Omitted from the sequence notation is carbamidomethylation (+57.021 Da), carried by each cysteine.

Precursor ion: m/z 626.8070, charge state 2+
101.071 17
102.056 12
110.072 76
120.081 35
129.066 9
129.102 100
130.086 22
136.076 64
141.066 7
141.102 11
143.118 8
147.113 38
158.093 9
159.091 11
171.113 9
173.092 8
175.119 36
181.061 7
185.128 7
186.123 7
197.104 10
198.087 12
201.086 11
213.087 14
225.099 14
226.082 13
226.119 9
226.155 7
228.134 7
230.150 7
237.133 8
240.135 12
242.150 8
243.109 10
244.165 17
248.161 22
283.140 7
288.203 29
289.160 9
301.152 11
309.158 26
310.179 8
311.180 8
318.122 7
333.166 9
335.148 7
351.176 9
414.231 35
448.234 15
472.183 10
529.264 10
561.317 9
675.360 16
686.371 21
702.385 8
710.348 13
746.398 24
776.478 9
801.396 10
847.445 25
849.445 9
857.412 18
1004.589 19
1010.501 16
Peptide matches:
- QNYTANIICR (near certain, 99%)
Formula: C52H85N17O17S; Calculated mass: 1251.6030 Da; Precursor mass error: -2.8 ppm; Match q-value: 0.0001; Protein's organism: Neurospora crassa; Observed mass: 1251.599 Da; Order not shown by the fragments: Q1-N2
What each peak is:
101.071 17 a1
102.056 12 none
110.072 76 none
120.081 35 none
129.066 9 none
129.102 100 none
130.086 22 none
136.076 64 Imm-Y
141.066 7 none
141.102 11 none
143.118 8 none
147.113 38 none
158.093 9 y1-NH3
159.091 11 none
171.113 9 none
173.092 8 none
175.119 36 y1
181.061 7 none
185.128 7 none
186.123 7 none
197.104 10 none
198.087 12 none
201.086 11 none
213.087 14 none
225.099 14 b2-H2O
226.082 13 b2-NH3
226.119 9 none
226.155 7 none
228.134 7 none
230.150 7 none
237.133 8 none
240.135 12 none
242.150 8 none
243.109 10 b2
244.165 17 none
248.161 22 none
283.140 7 none
288.203 29 none
289.160 9 none
301.152 11 none
309.158 26 none
310.179 8 none
311.180 8 none
318.122 7 y2-NH3
333.166 9 none
335.148 7 y2
351.176 9 none
414.231 35 none
448.234 15 y3
472.183 10 none
529.264 10 none
561.317 9 y4
675.360 16 y5
686.371 21 none
702.385 8 none
710.348 13 none
746.398 24 y6
776.478 9 none
801.396 10 none
847.445 25 y7
849.445 9 none
857.412 18 none
1004.589 19 none
1010.501 16 y8

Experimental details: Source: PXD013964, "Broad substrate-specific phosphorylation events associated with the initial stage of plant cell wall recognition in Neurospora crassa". The sample was prepared from Neurospora crassa. The sample: strain: FGSC 2489; genotype: wild type; medium: Vogel's salts, pre-grown on 2% sucrose; treatment: glucomannodextrins; dose: 2 mM; time: 2 minute. For digestion, trypsin was used. Instrument | Q Exactive.